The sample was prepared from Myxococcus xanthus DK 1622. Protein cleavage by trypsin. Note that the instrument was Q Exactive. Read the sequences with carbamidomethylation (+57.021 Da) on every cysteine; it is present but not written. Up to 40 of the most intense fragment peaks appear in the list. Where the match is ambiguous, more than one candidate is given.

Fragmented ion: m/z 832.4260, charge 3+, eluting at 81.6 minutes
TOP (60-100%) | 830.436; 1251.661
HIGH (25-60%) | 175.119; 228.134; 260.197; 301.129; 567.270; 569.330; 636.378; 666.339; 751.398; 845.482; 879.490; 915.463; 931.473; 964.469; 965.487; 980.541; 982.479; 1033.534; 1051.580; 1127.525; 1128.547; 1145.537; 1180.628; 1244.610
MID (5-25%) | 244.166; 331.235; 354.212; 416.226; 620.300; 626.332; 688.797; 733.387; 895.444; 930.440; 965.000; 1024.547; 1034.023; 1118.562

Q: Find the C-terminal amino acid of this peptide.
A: It is lysine (K).

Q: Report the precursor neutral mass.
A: Take the m/z, subtract 1.00728, multiply what remains by 3, and you get 2494.256 Da.

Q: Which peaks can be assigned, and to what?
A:
260.197	y2 +LK
331.235	y3 +A
636.378	y6 +YAA
751.398	y7 +D
879.490	y8 +K
980.541	y9 +T
1051.580	y10 +A
1180.628	y11 +E
1251.661	y12 +A
626.332	y12++
915.463	y18++
965.000	y19++ +V
1033.534	y20++ +H
567.270	b6
666.339	b7 +V
895.444	b10 +SAA
982.479	b11 +S
1145.537	b12 +Y
1244.610	b13 +V
930.440	b19++
733.387	y7-H2O
1118.562	y22-H2O++
964.469	b11-H2O
1127.525	b12-H2O

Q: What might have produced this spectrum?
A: GIAGMHVSAASYVAEATKDYAAALK 0.99

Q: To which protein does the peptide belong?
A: DUF2911 domain-containing protein (MXAN_6196, Q1CZ46), residues 196 to 220.

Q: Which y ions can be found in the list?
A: y2, y3, y6, y7, y8, y9, y10, y11, y12, y18, y19 and y20.

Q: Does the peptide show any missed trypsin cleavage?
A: Cleavage was missed after K18, for a total of 1.

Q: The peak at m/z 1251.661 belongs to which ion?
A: It is y12 at m/z 1251.661: the last 12 residues (AEATKDYAAALK), charge 1+.